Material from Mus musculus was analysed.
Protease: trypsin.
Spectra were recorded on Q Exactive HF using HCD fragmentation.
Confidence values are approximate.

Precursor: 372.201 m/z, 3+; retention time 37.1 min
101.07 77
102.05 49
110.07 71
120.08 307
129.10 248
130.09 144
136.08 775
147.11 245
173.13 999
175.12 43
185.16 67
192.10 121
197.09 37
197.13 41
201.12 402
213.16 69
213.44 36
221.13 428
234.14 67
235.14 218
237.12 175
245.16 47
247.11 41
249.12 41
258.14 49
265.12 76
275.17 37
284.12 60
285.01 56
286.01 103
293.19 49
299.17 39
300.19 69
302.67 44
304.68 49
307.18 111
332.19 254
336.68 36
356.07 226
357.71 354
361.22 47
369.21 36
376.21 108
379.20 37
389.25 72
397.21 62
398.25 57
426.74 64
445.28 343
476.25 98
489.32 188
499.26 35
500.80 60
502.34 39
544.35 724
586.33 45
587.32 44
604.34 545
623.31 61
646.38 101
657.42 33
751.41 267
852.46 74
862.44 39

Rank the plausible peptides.
1. VYTFN(+0.98)SVRK [0.99]

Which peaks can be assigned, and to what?
120.08 Imm-F; 129.10 y1-18; 130.09 y1-17; 136.08 Imm-Y; 147.11 y1; 235.14 a2; 245.16 y4^2; 302.67 y5^2; 376.21 y6^2; 426.74 y7^2; 489.32 y4; 499.26 y8-18^2; 586.33 y5-18; 587.32 y5-17; 604.34 y5; 751.41 y6; 852.46 y7